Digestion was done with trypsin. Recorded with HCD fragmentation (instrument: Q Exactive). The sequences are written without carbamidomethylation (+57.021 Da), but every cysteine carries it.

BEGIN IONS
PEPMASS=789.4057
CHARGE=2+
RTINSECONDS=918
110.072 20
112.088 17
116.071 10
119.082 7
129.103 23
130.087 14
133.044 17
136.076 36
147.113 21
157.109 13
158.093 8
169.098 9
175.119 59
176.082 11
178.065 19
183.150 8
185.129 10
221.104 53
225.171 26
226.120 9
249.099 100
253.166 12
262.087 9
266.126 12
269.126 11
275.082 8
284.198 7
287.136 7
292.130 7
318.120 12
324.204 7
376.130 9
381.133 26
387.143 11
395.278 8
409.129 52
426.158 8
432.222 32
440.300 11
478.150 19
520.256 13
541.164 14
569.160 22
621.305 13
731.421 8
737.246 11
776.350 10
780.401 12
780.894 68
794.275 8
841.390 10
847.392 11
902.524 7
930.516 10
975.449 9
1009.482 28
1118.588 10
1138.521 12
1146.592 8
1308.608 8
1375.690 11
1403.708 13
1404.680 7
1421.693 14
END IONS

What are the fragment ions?
175.119 -> y1; 432.222 -> y4; 776.350 -> y8; 847.392 -> y9; 975.449 -> y10; 1138.521 -> y11; 1308.608 -> y13; 1421.693 -> y14; 440.300 -> b4; 731.421 -> b6; 930.516 -> b9; 1146.592 -> b11; 1403.708 -> b14; 157.109 -> y1-H2O; 158.093 -> y1-NH3; 287.136 -> y2-NH3; 1404.680 -> y14-NH3; 253.166 -> b2-NH3; 324.204 -> b3-NH3; 902.524 -> a9; 1375.690 -> a14; 780.401 -> precursor-H2O(2+); 780.894 -> precursor-NH3(2+); 284.198 -> int(LAV); 112.088 -> imm R-NH3; 136.076 -> imm Y

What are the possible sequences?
{"RLAVYQAGASEGAER": "99%"}

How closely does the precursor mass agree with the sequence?
The deviation from the calculated m/z of 789.4052 is +0.7 ppm.

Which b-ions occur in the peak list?
b4, b6, b9, b11 and b14.

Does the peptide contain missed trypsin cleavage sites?
Yes, 1; the enzyme did not cut after R1.

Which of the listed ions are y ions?
y1, y4, y8, y9, y10, y11, y13 and y14.